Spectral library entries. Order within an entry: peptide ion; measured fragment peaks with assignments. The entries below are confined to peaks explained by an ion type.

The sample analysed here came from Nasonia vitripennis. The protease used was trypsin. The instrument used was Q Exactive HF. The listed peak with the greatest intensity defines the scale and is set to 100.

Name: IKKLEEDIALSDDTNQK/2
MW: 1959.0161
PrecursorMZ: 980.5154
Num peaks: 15
242.186 49 b2
490.261 54 y4
605.286 48 y5
807.342 96 y7
859.924 95 y15++
920.435 64 y8
969.562 75 b8
971.494 67 precursor-H2O++
991.465 100 y9
1040.601 52 b9
1104.549 60 y10
1153.671 51 b10
1348.615 58 y12
1477.679 88 y13
1590.754 78 y14
How sure: 0.99

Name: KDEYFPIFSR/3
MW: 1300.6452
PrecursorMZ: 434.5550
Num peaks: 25
120.081 100 immonium F
136.075 23 immonium Y
158.092 4 y1-NH3
175.119 21 y1
183.149 18 int(PI-CO)
211.143 7 int(PI)
235.107 8 int(FS)
244.128 16 b2
245.123 7 y2-NH3
262.149 8 y2
310.180 17 y5++
355.161 3 b3-H2O
373.170 5 b3
392.191 6 y3-NH3
408.137 4 int(DEY)
409.218 67 y3
508.240 5 a4
518.227 5 b4-H2O
522.302 29 y4
536.233 18 b4
602.330 3 y5-NH3
619.355 47 y5
655.308 7 a5
665.292 5 b5-H2O
683.301 38 b5
How sure: 0.99

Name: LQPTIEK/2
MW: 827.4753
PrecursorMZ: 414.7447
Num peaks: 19
70.066 5 immonium P
84.081 9 immonium K-NH3
86.097 100 immonium L/I
129.102 16 y1-H2O
130.086 7 y1-NH3
147.113 12 y1
181.097 4 int(PT-H2O)
199.107 5 int(PT)
214.154 2 a2
225.123 17 b2-NH3
242.150 22 b2
258.145 5 y2-H2O
276.155 9 y2
312.192 2 int(PTI)
349.196 2 y6-H2O++
389.237 7 y3
441.236 8 int(PTIE)
490.283 4 y4
587.339 38 y5
How sure: 0.99

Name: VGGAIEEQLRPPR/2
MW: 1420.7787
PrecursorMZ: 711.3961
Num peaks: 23
129.102 18 a2
175.119 24 y1
186.087 16 int(GGA)
214.118 6 b3
257.160 18 a4
285.155 19 b4
299.172 6 int(GGAI)
352.198 19 y3-NH3
369.224 100 y3
383.737 17 y6++
398.240 6 b5
448.262 27 y7++
508.298 17 y4-NH3
569.321 6 y9++
604.841 7 y10++
633.351 18 y11++
661.858 7 y12++
702.391 20 precursor-H2O++
702.881 27 precursor-NH3++
766.470 6 y6
878.480 19 y7-NH3
1007.529 27 y8-NH3
1053.567 51 b10
How sure: 0.99

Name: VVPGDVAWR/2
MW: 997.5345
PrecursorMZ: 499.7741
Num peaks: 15
70.066 64 immonium P
72.081 42 immonium V
127.086 6 int(PG-CO)
155.081 12 int(PG)
159.091 7 immonium W
171.149 59 a2
175.119 16 y1
199.144 21 b2
270.108 14 int(PGD)
400.705 100 y7++
432.234 13 y3
531.303 17 y4
646.329 16 y5
703.351 44 y6
800.403 45 y7
How sure: 0.99